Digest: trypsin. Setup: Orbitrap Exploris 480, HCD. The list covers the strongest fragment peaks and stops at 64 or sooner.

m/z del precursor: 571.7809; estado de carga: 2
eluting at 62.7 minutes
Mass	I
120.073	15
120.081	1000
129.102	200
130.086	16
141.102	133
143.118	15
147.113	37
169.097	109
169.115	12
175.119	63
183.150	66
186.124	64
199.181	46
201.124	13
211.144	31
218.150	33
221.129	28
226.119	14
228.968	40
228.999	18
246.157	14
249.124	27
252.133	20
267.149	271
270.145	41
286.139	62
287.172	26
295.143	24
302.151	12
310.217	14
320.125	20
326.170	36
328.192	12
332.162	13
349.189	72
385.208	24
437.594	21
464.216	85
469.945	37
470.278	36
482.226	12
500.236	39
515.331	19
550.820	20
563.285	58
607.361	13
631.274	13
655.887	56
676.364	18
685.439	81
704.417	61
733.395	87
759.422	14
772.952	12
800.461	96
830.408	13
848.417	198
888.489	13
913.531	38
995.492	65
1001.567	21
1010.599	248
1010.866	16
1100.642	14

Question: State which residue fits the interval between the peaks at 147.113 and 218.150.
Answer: It works out to 71.037, which fits alanine (A) (residue mass 71.037).

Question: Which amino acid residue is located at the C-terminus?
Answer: K, that is, lysine.

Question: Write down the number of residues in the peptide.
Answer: Number of residues: 10.

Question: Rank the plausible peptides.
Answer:
- FFN[+0.9840]GLVDMAK, probability 0.99

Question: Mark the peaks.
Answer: y1 147.113; y2 218.150; y3 349.189; y4 464.216; y5 563.285; y6 676.364; y7 733.395; y8 848.417; y9 995.492; b2 295.143; y1-18 129.102; y1-17 130.086; y2-17 201.124; y3-17 332.162; y8-18 830.408; a2 267.149; int(N[+0.9840]GL) 286.139; int(FN[+0.9840]G) 320.125; int(N[+0.9840]GLV) 385.208; imm. F 120.081